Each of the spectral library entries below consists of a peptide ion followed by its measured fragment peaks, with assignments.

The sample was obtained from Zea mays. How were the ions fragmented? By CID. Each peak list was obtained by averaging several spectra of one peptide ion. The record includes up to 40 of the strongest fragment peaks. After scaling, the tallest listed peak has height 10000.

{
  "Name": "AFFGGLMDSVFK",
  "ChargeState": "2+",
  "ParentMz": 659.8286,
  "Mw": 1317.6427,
  "x": [191.115, 219.109, 267.151, 272.168, 295.179, 309.151, 337.145, 375.197, 406.174, 424.178, 424.223, 441.228, 471.297, 480.274, 481.229, 506.240, 519.254, 529.246, 540.763, 595.299, 625.811, 642.284, 690.283, 709.297, 726.337, 737.388, 756.409, 782.398, 839.421, 843.450, 866.442, 896.445, 897.448, 898.438, 936.449, 953.460, 955.472, 982.513, 990.495, 1100.531],
  "int": [746, 681, 596, 731, 483, 1214, 498, 438, 640, 1445, 431, 438, 438, 633, 466, 594, 665, 633, 425, 2700, 544, 1311, 798, 418, 3806, 795, 570, 2852, 813, 635, 884, 1823, 2429, 828, 498, 10000, 1886, 1227, 624, 4392],
  "annotation": ["a2", "b2", "", "", "", "", "", "int. FGGL", "", "", "", "", "", "y4", "", "", "", "", "", "y5", "", "", "", "", "y6", "", "", "", "y7", "", "", "y8", "", "", "", "y9", "", "", "", "y10"]
}
Match probability: 0.99